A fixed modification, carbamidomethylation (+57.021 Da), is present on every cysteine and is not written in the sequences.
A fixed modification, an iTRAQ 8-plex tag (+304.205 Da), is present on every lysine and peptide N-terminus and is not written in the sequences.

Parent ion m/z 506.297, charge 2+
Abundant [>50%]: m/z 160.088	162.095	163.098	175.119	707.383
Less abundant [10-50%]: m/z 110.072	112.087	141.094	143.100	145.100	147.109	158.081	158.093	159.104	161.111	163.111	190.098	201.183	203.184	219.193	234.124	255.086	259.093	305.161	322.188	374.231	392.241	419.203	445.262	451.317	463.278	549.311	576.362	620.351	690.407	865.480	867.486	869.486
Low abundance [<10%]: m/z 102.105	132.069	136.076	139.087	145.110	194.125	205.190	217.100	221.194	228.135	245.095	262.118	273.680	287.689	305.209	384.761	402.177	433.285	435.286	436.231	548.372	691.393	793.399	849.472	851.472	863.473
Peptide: SAGIGFR
Confidence: low, 45%
Lower-ranked matches: SAIGGFR (very low, 35%)
Ion assignments for the leading candidate: 112.087: immonium R-NH3, 158.093: y1-NH3, 175.119: y1, 305.161: y2-NH3, 322.188: y2, 392.241: b1, 435.286: a2, 463.278: b2, 549.311: y5, 620.351: y6, 690.407: b5

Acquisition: Sample: Homo sapiens. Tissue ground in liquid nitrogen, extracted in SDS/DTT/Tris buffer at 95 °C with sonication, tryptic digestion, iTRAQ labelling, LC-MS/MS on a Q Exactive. Conditions of this sample: material: uterosacral ligament connective tissue. Digestion protease: trypsin. Spectrometer: Q Exactive.